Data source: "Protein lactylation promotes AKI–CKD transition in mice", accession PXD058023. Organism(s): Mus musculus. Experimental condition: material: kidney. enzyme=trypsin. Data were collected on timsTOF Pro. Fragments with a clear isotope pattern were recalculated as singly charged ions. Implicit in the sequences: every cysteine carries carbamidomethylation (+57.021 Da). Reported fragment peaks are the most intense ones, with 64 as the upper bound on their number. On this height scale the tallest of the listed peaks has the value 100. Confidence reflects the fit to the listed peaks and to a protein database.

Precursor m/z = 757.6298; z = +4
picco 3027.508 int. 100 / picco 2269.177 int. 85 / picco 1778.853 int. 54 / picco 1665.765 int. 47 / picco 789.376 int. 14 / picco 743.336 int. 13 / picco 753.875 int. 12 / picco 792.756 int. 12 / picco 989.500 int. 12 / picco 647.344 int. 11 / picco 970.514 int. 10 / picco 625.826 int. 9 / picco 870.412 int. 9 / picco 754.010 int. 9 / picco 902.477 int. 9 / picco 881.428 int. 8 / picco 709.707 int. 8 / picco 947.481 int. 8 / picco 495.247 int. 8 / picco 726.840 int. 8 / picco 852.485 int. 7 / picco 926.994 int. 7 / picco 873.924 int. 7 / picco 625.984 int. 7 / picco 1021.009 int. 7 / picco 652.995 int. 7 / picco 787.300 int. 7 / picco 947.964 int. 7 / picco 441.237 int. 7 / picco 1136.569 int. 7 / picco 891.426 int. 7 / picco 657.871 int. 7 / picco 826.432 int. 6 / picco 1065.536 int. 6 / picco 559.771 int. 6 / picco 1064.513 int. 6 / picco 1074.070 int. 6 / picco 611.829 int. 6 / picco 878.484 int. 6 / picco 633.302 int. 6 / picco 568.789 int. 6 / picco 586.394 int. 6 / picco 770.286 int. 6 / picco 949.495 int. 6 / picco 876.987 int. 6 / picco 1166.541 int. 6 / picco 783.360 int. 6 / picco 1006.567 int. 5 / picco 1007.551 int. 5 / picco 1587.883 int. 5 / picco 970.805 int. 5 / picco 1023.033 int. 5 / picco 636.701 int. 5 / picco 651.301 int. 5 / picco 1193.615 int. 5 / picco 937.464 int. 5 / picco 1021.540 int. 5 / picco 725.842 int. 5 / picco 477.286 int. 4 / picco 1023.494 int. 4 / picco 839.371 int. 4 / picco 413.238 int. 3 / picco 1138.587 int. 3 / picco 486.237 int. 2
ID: KPVEGYDISFLITNFHTEQM[Oxidation]YK[hydroxyisobutyryl]HK
Chance of being right: 35%
Observed mass: 3026.490 Da
Fragment annotation: 486.237 = b9-H2O^2; 495.247 = b9^2; 559.771 = b10-H2O^2; 568.789 = b10^2; 725.842 = y10^2; 789.376 = b7; 881.428 = y13-NH3^2; 902.477 = b8; 937.464 = y14-H2O^2; 989.500 = b9; 1136.569 = b10; 1166.541 = y8; 1665.765 = y12; 1778.853 = y13; 3027.508 = p